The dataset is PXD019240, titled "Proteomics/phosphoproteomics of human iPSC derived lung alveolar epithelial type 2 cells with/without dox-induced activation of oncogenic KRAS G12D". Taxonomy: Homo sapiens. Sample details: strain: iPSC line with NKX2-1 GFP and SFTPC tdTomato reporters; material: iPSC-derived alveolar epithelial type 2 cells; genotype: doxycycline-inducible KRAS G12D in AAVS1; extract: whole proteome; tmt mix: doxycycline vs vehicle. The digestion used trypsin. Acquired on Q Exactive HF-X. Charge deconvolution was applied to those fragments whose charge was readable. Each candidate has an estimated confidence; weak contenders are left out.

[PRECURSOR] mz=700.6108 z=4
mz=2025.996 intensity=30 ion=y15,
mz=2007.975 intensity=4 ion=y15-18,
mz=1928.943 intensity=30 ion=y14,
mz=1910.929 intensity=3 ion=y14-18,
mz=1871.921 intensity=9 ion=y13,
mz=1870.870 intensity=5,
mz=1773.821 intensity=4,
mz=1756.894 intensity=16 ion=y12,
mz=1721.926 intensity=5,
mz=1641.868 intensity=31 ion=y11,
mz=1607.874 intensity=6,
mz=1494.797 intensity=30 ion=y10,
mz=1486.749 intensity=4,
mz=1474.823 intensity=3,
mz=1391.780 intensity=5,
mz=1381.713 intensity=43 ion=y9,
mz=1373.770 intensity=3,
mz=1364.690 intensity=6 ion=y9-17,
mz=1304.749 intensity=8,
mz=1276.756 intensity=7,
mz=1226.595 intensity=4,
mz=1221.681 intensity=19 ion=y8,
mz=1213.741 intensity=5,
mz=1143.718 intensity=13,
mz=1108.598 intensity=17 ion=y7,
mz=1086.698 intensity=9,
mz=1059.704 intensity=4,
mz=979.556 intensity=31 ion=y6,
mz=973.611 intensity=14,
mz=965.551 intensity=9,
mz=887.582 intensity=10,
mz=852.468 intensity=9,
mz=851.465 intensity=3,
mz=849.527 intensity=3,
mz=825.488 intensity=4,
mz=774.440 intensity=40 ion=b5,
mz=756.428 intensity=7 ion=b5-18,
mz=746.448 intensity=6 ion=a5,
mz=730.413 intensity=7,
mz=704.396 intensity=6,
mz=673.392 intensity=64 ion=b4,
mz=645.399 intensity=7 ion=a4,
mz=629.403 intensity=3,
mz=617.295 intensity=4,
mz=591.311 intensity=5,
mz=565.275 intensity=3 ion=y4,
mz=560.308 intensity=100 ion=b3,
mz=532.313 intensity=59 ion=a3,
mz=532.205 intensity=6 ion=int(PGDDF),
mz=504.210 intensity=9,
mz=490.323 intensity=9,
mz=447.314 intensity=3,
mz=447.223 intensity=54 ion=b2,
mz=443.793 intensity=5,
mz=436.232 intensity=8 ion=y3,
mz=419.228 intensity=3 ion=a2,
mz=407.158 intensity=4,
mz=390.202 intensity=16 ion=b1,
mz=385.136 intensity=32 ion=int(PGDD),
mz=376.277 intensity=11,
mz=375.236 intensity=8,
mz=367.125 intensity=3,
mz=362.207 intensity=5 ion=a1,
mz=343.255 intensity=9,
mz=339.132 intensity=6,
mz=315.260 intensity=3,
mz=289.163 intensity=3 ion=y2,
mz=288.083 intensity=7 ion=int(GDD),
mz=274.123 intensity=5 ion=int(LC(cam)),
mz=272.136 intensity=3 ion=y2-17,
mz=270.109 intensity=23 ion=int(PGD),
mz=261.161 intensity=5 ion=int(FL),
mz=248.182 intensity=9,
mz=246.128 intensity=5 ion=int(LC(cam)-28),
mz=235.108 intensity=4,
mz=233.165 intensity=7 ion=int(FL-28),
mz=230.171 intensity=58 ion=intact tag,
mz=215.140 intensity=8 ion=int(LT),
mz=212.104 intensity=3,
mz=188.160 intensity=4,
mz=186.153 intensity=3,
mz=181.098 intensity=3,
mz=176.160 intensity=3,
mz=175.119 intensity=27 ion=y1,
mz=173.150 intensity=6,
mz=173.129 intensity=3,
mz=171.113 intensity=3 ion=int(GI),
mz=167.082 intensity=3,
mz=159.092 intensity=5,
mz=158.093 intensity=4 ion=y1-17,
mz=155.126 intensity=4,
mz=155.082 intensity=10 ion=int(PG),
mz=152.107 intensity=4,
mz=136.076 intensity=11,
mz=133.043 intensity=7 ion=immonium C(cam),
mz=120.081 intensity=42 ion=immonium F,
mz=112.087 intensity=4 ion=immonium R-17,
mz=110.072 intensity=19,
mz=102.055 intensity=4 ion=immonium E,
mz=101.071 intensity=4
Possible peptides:
#1 (tmt)-C(cam)GILTPGDDFLC(cam)LEGK(tmt)EFNR (99%)
Precursor error: +0.1 ppm; Explained intensity: 74%; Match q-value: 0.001; From protein: Plasma membrane calcium-transporting ATPase 4 (ATP2B4, P23634); Neutral mass: 2798.414 Da; Order not fixed by the main ion series: G15-K16